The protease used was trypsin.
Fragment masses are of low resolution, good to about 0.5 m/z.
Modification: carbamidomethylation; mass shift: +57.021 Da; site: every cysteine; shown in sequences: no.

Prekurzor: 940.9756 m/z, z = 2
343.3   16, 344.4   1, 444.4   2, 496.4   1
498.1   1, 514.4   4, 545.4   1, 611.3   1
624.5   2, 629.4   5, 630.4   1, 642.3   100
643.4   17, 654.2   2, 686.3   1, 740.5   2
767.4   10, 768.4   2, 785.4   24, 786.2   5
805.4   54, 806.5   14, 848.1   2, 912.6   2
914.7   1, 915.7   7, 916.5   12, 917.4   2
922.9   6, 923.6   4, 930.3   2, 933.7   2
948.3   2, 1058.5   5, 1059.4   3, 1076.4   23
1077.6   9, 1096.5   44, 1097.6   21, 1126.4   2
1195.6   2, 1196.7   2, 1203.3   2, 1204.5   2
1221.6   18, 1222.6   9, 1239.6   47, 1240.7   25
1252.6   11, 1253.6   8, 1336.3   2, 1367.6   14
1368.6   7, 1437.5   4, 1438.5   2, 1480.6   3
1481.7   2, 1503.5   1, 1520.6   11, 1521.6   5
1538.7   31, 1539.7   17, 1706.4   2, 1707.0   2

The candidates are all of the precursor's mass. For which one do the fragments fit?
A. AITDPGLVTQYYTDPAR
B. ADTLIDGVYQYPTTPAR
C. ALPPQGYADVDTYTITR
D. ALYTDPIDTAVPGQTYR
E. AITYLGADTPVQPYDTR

Option B. Count of matched b and y ions: 7 for A, 24 for B, 1 for C, 4 for D and 3 for E.

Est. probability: 0.99
Fragment annotation: 343.3 y3+, 444.4 y4+, 642.3 y6+, 805.4 y7+, 1096.5 y9+, 1195.6 y10+, 1252.6 y11+, 1367.6 y12+, 1480.6 y13+, 514.4 b5+, 629.4 b6+, 686.3 b7+, 785.4 b8+, 1076.4 b10+, 1239.6 b11+, 1538.7 b14+, 916.5 y8-NH3+, 767.4 b8-H2O+, 1058.5 b10-H2O+, 1221.6 b11-H2O+, 1520.6 b14-H2O+, 630.4 b6+ isotope, 643.4 y6+ isotope, 768.4 b8-H2O+ isotope, 786.2 b8+ isotope, 806.5 y7+ isotope, 917.4 y8-NH3+ isotope, 1059.4 b10-H2O+ isotope, 1077.6 b10+ isotope, 1097.6 y9+ isotope, 1196.7 y10+ isotope, 1222.6 b11-H2O+ isotope, 1240.7 b11+ isotope, 1253.6 y11+ isotope, 1368.6 y12+ isotope, 1481.7 y13+ isotope, 1539.7 b14+ isotope